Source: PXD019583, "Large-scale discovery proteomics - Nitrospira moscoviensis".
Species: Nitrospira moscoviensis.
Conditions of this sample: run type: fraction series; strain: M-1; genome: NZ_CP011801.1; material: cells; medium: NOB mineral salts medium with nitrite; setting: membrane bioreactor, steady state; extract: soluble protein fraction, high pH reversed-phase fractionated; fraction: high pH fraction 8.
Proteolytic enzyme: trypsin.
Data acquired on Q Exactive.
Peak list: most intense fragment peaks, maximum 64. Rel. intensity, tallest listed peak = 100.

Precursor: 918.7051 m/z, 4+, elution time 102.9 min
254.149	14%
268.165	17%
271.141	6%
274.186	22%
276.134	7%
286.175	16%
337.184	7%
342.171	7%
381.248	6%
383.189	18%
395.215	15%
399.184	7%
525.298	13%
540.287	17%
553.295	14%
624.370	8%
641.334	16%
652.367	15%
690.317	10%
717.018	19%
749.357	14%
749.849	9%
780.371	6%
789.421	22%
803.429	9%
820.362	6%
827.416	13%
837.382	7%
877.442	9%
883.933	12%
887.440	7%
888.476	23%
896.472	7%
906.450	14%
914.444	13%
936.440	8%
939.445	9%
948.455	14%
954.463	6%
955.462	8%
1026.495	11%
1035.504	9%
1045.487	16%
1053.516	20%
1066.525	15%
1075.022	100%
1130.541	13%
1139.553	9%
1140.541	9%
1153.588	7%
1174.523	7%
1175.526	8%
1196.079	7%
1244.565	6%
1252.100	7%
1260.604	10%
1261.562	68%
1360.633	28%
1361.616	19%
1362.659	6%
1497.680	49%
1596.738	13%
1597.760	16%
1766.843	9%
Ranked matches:
1. VVSLTDYGAFVELEPGVEGLVHVSEMSWTHEVR | high
Modified residues: none | Molecular formula: C165H251N41O52S | Precursor mass error: -1.8 ppm | Share of listed intensity explained: 70% | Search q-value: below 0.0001 | Protein match: Small ribosomal subunit protein bS1 (rpsA, A0A0K2G782) | Residues: 292-324 | Taxon: Nitrospira moscoviensis | Order not shown by the fragments: V1-S3, L4-A9, G16-V17, G19-L20, H30-E31, V32-R33
Assignments:
| m/z | ion |
|---|---|
| 274.186 | y2 |
| 540.287 | y4 |
| 641.334 | y5 |
| 827.416 | y6 |
| 914.444 | y7 |
| 1045.487 | y8 |
| 1174.523 | y9 |
| 1261.562 | y10 |
| 1360.633 | y11 |
| 1497.680 | y12 |
| 749.357 | y12++ |
| 1596.738 | y13 |
| 1766.843 | y15 |
| 883.933 | y15++ |
| 948.455 | y16++ |
| 1026.495 | y18++ |
| 1075.022 | y19++ |
| 717.018 | y19+++ |
| 1139.553 | y20++ |
| 1196.079 | y21++ |
| 1260.604 | y22++ |
| 286.175 | b3 |
| 906.450 | b9 |
| 1053.516 | b10 |
| 939.445 | y16-H2O++ |
| 1066.525 | y19-NH3++ |
| 1130.541 | y20-H2O++ |
| 1252.100 | y22-NH3++ |
| 268.165 | b3-H2O |
| 381.248 | b4-H2O |
| 1035.504 | b10-H2O |
| 254.149 | PGV internal |
| 276.134 | GAF internal |
| 383.189 | EPGV internal |
| 553.295 | PGVEGL internal |
| 1175.526 | y9 iso1 |